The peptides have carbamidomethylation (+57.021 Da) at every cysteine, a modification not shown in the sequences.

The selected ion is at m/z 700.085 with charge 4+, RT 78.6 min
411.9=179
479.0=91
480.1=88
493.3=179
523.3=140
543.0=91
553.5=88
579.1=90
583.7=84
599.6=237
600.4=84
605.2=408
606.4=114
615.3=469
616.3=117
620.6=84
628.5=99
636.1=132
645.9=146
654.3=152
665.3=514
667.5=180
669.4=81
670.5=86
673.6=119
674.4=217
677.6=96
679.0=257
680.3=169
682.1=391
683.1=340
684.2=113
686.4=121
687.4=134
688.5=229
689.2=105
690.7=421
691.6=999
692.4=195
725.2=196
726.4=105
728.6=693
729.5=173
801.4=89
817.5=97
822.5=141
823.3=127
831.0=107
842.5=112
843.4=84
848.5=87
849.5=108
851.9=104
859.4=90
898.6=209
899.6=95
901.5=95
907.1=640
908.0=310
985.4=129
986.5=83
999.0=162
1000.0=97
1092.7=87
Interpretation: CLHSVGAPYPLKEPM[Oxidation]VSNWPCNPK 98%
Matched intensity: 21%
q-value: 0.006
Peak labels: [(411.9, "b8++"), (605.2, "y15+++"), (615.3, "y5"), (616.3, "y5 isotope"), (654.3, "b6"), (801.4, "y6"), (822.5, "b8"), (907.1, "y15++"), (985.4, "b9 or y8-NH3"), (999.0, "b18++")]

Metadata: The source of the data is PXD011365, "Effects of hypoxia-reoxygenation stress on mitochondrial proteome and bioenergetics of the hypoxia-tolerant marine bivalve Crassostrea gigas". Sample species: Magallana gigas. The study asks how hypoxia-reoxygenation stress changes mitochondrial function and the mitochondrial proteome and phosphoproteome of the hypoxia-tolerant Pacific oyster. Gill mitochondria from oysters exposed to normoxia (control), 24 h hypoxia, or hypoxia followed by 1 h reoxygenation were analysed. Total mitochondrial proteome (n=3 per condition) and phosphoprotein-enriched fractions (n=5 per condition) were measured. Experimental condition: material: gill mitochondria; extract: phosphoprotein-enriched mitochondrial proteins. The protease used was trypsin. The method of fragmentation was CID. Fragment m/z values are accurate only to about 0.5.